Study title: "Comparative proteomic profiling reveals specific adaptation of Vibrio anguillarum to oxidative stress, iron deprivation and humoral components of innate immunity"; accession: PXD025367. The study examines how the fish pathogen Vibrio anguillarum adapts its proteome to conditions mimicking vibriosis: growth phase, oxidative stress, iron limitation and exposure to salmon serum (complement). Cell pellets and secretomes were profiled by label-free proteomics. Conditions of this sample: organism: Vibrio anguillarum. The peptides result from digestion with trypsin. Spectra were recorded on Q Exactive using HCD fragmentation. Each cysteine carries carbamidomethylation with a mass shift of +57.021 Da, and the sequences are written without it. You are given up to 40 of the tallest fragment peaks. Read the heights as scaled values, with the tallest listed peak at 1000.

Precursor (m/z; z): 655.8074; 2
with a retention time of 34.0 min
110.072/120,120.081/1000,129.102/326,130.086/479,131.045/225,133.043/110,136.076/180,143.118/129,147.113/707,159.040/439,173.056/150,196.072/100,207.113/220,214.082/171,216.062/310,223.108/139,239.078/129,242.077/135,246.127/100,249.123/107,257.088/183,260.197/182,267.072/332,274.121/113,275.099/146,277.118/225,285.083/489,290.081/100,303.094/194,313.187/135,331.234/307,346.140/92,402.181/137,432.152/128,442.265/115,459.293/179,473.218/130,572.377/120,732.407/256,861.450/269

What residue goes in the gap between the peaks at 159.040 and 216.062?
The interval measures 57.022 and matches glycine (G), residue mass 57.021.

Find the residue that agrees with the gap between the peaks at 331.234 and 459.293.
The step is 128.059; glutamine (Q) has residue mass 128.059 and matches it.

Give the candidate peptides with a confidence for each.
(+43.01)-DGSFECIQAIK (prob. 90%)

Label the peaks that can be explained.
120.081 imm. F, 129.102 y1-H2O, 130.086 y1-NH3, 131.045 a1, 133.043 imm. C(cam), 147.113 y1, 159.040 b1, 216.062 b2, 246.127 int. CI-CO, 249.123 int. FE-CO, 260.197 y2, 274.121 int. CI, 275.099 a3, 277.118 int. FE, 285.083 b3-H2O, 290.081 int. EC, 303.094 b3, 313.187 int. IQA, 331.234 y3, 402.181 int. CIQ, 432.152 b4-H2O, 442.265 y4-NH3, 459.293 y4, 473.218 int. CIQA, 572.377 y5, 732.407 y6, 861.450 y7